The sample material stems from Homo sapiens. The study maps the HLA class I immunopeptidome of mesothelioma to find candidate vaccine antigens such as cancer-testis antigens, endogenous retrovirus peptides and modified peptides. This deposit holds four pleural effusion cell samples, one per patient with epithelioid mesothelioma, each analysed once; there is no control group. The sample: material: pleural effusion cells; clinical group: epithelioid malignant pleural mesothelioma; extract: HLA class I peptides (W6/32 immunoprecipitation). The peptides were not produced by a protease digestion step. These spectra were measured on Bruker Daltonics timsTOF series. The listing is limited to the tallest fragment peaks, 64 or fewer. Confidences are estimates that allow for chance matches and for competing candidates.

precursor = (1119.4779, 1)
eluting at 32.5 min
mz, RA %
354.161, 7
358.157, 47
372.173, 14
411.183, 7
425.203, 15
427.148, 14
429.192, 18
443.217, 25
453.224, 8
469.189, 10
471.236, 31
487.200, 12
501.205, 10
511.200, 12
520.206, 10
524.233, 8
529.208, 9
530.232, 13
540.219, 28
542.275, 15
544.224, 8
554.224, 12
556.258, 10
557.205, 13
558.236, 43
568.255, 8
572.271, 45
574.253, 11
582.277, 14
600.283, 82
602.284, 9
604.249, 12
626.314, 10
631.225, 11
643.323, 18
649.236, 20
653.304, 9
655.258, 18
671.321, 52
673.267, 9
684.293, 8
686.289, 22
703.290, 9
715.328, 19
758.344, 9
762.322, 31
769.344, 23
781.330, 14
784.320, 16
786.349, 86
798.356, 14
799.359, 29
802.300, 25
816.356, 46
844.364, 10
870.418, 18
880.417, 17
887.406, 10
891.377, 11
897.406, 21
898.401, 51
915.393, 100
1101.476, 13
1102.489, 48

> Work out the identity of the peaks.
y4 520.206, y5 +E 649.236, y6 +L 762.322, y7 +E 891.377, b3 +VEE 358.157, b4 +L 471.236, b5 +E 600.283, b6 +A 671.321, b7 +D 786.349, b8 +E 915.393, y5-18 631.225, b4-18 453.224, b5-18 582.277, b6-18 653.304, a6 643.323, a7 758.344, a8 887.406, p-18 1101.476, internal-EEL-18 354.161, internal-EEL 372.173, internal-LEAD 429.192, internal-ELEA 443.217

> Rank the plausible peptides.
VEELEADEW, 99%

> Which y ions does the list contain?
y4, y5, y6 and y7.

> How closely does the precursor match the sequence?
Taking 1119.4841 as the calculated m/z, the error equals -5.5 ppm.

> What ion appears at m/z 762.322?
That's y6 at m/z 762.322, in other words the last 6 residues (LEADEW), charge 1+.